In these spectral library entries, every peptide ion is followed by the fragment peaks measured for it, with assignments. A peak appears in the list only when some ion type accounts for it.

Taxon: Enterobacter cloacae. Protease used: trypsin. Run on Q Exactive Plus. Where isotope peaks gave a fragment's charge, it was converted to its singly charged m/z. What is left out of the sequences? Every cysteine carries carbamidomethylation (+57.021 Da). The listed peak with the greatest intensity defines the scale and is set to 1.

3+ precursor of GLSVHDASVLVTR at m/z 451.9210
110.072, 0.500 <imm(H)>
143.118, 0.885 <a2>
171.113, 0.229 <b2>
175.119, 0.405 <y1>
185.165, 0.125 <internal VL-CO>
213.161, 0.067 <internal VL>
253.093, 0.192 <internal HD>
259.140, 0.148 <y2-NH3>
276.167, 0.379 <y2>
306.156, 0.077 <internal SVH-H2O>
324.167, 0.108 <internal SVH>
375.236, 0.940 <y3>
439.196, 0.107 <internal SVHD>
488.320, 1.000 <y4>
494.273, 0.053 <b5>
587.389, 0.163 <y5>
609.301, 0.080 <b6>
674.423, 0.153 <y6>
680.334, 0.088 <b7>
745.459, 0.263 <y7>
749.360, 0.351 <b8-H2O>
767.368, 0.234 <b8>
848.428, 0.120 <b9-H2O>
860.486, 0.484 <y8>
866.432, 0.132 <b9>
979.526, 0.094 <b10>
997.543, 0.852 <y9>
1183.644, 0.181 <y11>
Conf.: 0.99

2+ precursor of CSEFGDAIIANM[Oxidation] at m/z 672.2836
102.056, 0.141 <imm(E)>
120.081, 0.447 <imm(F)>
133.043, 0.115 <a1>
166.054, 1.000 <y1>
185.129, 0.127 <internal AI>
186.088, 0.101 <internal AN>
248.070, 0.132 <b2>
262.087, 0.101 <y2-H2O>
263.070, 0.556 <y2-NH3>
280.096, 0.938 <y2>
300.157, 0.120 <internal DAI>
334.107, 0.390 <y3-NH3>
351.134, 0.387 <y3>
359.104, 0.136 <b3-H2O>
377.113, 0.201 <b3>
464.219, 0.195 <y4>
696.228, 0.094 <b6>
749.255, 0.092 <b7-H2O>
767.265, 0.312 <b7>
862.338, 0.158 <b8-H2O>
880.353, 0.377 <b8>
Conf.: 0.99